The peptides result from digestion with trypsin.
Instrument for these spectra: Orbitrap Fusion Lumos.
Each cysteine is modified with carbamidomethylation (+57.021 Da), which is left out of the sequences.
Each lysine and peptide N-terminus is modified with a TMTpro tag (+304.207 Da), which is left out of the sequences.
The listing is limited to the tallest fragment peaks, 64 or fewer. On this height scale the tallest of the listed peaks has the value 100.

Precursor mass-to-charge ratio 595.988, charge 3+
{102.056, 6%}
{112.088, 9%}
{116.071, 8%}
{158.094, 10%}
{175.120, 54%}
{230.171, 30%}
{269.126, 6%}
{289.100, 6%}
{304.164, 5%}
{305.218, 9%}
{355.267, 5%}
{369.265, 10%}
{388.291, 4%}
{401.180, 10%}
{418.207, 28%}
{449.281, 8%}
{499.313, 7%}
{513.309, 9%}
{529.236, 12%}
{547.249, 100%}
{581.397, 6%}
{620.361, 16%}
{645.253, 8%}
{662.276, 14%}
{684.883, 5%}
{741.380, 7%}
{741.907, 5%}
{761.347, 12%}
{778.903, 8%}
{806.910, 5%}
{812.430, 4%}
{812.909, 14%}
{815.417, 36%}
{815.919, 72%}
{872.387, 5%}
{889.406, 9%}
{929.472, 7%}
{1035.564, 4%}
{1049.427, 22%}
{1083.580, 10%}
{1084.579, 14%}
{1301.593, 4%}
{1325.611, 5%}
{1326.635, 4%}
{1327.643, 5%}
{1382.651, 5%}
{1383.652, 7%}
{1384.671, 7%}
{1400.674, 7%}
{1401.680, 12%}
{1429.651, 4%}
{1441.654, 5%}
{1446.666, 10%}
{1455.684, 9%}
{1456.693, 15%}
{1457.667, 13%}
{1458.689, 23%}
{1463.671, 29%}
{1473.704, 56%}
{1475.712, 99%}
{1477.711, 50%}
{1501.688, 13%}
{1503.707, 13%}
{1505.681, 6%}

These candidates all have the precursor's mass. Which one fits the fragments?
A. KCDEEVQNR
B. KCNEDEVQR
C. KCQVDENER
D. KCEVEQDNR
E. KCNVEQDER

Choice C (KCQVDENER). Matched fragment ions of the b and y series: 5 for A, 5 for B, 14 for C, 5 for D and 9 for E.

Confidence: 0.99
Fragment annotation: 102.056 -> immonium E | 112.088 -> immonium R-17 | 158.094 -> y1-17 | 175.120 -> y1 | 304.164 -> y2 | 305.218 -> whole tag | 369.265 -> b1^2 | 401.180 -> y3-17 | 418.207 -> y3 | 449.281 -> b2^2 | 513.309 -> b3^2 | 529.236 -> y4-18 | 547.249 -> y4 | 620.361 -> b5^2 | 645.253 -> y5-17 | 662.276 -> y5 | 684.883 -> b6^2 | 741.907 -> b7^2 | 761.347 -> y6 | 872.387 -> y7-17 | 889.406 -> y7 | 1049.427 -> y8